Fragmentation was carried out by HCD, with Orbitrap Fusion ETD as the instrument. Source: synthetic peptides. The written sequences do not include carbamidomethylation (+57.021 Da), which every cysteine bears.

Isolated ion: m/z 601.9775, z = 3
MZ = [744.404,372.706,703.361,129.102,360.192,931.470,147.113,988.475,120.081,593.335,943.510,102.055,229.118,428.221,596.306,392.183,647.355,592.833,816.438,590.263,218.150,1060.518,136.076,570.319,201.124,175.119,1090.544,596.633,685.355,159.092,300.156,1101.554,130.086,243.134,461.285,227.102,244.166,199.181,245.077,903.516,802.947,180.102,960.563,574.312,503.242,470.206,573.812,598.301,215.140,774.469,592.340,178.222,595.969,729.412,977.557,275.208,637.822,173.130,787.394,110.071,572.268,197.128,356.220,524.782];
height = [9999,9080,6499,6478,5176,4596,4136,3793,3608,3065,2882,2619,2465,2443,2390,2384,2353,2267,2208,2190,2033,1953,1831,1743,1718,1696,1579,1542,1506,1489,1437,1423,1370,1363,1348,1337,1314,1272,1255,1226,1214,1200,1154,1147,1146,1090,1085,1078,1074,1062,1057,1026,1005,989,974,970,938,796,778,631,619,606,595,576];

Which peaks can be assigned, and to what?
147.113 = y1 +K, 275.208 = y2 +K, 461.285 = y3 +W, 647.355 = y5 +GE, 744.404 = y6 +P, 372.706 = y6++, 988.475 = y8 +DE, 1101.554 = y9 +L, 503.242 = b4, 703.361 = b6 +SI, 816.438 = b7 +L, 931.470 = b8 +D, 1060.518 = b9 +E, 129.102 = y1-H2O, 130.086 = y1-NH3, 428.221 = y7-H2O++, 572.268 = b5-H2O, 685.355 = b6-H2O, 595.969 = prec-H2O+++, 596.306 = prec-NH3+++, 173.130 = internal SI-CO, 201.124 = internal SI, 227.102 = internal EP, 229.118 = internal LD, 245.077 = internal DE, 470.206 = internal PGEW, 598.301 = internal PGEWK, 102.055 = imm(E), 159.092 = imm(W), 596.633 = prec-NH3+++ isotope

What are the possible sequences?
KGWMSILDEPGEWKK (99%)